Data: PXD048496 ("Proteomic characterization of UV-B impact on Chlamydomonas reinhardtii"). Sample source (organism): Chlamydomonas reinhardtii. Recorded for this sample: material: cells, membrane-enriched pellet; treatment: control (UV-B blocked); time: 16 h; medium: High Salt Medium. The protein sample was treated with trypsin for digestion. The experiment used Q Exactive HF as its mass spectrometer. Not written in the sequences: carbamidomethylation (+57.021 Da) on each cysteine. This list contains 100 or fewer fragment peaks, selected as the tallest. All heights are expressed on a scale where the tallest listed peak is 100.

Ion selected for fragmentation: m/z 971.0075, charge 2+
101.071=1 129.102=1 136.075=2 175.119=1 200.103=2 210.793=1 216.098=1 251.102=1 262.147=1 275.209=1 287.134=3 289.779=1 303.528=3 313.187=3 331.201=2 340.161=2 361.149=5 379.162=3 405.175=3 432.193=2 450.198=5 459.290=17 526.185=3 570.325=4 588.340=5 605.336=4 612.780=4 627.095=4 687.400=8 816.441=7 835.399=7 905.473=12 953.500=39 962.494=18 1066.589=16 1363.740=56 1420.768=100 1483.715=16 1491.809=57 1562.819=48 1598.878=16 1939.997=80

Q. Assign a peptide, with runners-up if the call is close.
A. YSQAAGPSLIHEVEPSKK, very strong, 99%

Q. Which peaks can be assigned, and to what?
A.
- y13, 1420.768
- y14, 1491.809
- y12, 1363.740
- y15, 1562.819
- y8, 953.500
- precursor-NH3(2+), 962.494
- y4, 459.290
- y9, 1066.589
- y6, 687.400
- y7, 816.441
- b3-H2O, 361.149
- b4, 450.198
- y5, 588.340
- y5-H2O, 570.325
- b3, 379.162
- int(SQA), 287.134
- int(PSK), 313.187
- b4-H2O, 432.193
- Y immonium, 136.075
- int(QA), 200.103
- y1-H2O, 129.102
- y2, 275.209
- int(SQ), 216.098
- b2, 251.102
- Q immonium, 101.071

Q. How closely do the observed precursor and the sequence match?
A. That is an error of +0.1 ppm, since the calculated m/z is 971.0074.

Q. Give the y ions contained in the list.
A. y2, y4, y5, y6, y7, y8, y9, y12, y13, y14 and y15.

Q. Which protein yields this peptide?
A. Uncharacterized protein (CHLRE_01g002500v5, A0A2K3E4T1), residues 169 to 186 (not unique: other genes encoding it, 1).

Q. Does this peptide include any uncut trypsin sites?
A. Cleavage did not occur after K17; the total is 1.